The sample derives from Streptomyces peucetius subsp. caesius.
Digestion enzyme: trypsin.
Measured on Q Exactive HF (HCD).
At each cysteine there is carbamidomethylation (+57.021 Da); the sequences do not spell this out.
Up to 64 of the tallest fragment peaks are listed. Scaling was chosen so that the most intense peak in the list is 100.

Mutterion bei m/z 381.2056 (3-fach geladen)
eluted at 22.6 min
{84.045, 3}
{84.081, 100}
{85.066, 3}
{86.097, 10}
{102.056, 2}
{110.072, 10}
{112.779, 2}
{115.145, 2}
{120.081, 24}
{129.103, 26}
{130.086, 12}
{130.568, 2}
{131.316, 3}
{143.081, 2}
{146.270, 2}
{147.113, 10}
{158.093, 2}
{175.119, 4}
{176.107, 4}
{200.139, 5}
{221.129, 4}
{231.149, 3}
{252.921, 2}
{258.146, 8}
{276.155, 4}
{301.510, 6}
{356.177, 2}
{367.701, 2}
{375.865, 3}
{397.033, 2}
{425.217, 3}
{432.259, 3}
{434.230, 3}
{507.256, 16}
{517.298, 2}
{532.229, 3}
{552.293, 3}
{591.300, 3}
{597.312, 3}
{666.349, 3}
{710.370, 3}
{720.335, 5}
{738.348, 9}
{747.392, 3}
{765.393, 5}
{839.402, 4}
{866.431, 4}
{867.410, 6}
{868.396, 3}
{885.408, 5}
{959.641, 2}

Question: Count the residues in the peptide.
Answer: 9 residues in total.

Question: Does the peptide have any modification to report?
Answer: Nope.

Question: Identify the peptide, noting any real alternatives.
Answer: KFTFRGEEK
Match probability: 0.99
Runners-up: none

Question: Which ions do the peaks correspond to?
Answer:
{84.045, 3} Imm-E-H2O
{84.081, 100} Imm-K-NH3
{85.066, 3} ?
{86.097, 10} ?
{102.056, 2} Imm-E
{110.072, 10} ?
{112.779, 2} ?
{115.145, 2} ?
{120.081, 24} Imm-F
{129.103, 26} y1-H2O
{130.086, 12} y1-NH3
{130.568, 2} ?
{131.316, 3} ?
{143.081, 2} ?
{146.270, 2} ?
{147.113, 10} y1
{158.093, 2} ?
{175.119, 4} ?
{176.107, 4} ?
{200.139, 5} ?
{221.129, 4} ?
{231.149, 3} ?
{252.921, 2} ?
{258.146, 8} y2-H2O
{276.155, 4} y2
{301.510, 6} ?
{356.177, 2} ?
{367.701, 2} ?
{375.865, 3} ?
{397.033, 2} ?
{425.217, 3} b7-NH3++
{432.259, 3} ?
{434.230, 3} ?
{507.256, 16} y8++
{517.298, 2} ?
{532.229, 3} ?
{552.293, 3} FTFR internal
{591.300, 3} ?
{597.312, 3} ?
{666.349, 3} ?
{710.370, 3} ?
{720.335, 5} ?
{738.348, 9} ?
{747.392, 3} ?
{765.393, 5} y6
{839.402, 4} ?
{866.431, 4} y7
{867.410, 6} ?
{868.396, 3} ?
{885.408, 5} ?
{959.641, 2} ?